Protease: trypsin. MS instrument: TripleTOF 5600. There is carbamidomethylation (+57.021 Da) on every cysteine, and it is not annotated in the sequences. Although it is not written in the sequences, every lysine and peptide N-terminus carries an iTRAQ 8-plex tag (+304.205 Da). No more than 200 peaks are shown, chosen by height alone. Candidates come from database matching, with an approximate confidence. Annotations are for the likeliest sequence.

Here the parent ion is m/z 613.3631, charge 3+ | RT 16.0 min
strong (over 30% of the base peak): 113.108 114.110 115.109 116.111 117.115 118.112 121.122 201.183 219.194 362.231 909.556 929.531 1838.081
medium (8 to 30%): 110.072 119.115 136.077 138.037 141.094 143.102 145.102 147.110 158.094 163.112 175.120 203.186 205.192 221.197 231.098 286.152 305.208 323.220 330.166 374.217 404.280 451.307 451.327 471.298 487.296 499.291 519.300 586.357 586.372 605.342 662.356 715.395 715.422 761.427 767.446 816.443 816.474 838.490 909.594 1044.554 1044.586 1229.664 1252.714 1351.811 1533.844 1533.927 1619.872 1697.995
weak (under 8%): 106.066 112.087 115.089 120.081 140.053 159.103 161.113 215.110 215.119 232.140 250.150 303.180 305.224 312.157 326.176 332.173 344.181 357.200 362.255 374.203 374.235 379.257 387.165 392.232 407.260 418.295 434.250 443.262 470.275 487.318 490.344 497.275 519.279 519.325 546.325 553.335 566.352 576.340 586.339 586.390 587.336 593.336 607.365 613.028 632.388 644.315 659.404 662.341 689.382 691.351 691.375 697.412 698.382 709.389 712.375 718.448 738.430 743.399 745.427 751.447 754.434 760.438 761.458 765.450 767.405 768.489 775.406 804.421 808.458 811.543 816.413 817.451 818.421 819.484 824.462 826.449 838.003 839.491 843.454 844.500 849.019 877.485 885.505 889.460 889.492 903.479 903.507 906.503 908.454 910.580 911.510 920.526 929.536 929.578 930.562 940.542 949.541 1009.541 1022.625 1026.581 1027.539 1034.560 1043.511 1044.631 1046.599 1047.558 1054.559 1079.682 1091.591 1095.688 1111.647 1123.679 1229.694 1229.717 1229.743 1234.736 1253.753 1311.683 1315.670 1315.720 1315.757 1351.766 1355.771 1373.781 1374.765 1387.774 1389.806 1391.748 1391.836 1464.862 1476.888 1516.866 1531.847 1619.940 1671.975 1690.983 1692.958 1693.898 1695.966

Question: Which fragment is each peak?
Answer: 1838.081 precursor, 113.108 reporter ion, 118.112 reporter ion, 114.110 reporter ion, 115.109 reporter ion, 121.122 reporter ion, 117.115 reporter ion, 929.531 y9, 116.111 reporter ion, 909.556 b3, 362.231 b1, 175.120 y1, 119.115 reporter ion, 816.443 y8, 586.372 y6, 1252.714 b6, 158.094 y1-NH3, 1044.554 y10, 487.296 y5, 286.152 y3-NH3, 374.217 y4, 330.166 int DIT, 1351.811 b7, 715.422 y7, 1123.679 b5, 303.180 y3, 112.087 immonium R-NH3, 215.110 y2-NH3, 232.140 y2, 1022.625 b4, 1027.539 y10-NH3, 1464.862 b8, 817.451 y8+i, 1234.736 b6-H2O, 553.335 b5-H2O²⁺, 470.275 y5-NH3, 344.181 int ITE, 1476.888 y11, 1095.688 a5, 911.510 y9-H2O, 698.382 y7-NH3, 607.365 precursor-H2O³⁺

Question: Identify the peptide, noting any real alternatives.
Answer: GKDITEVIAAGR - high, 99%

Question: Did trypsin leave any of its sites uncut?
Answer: missed=1; after K2.

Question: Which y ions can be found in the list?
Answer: y1, y2, y3, y4, y5, y6, y7, y8, y9, y10 and y11.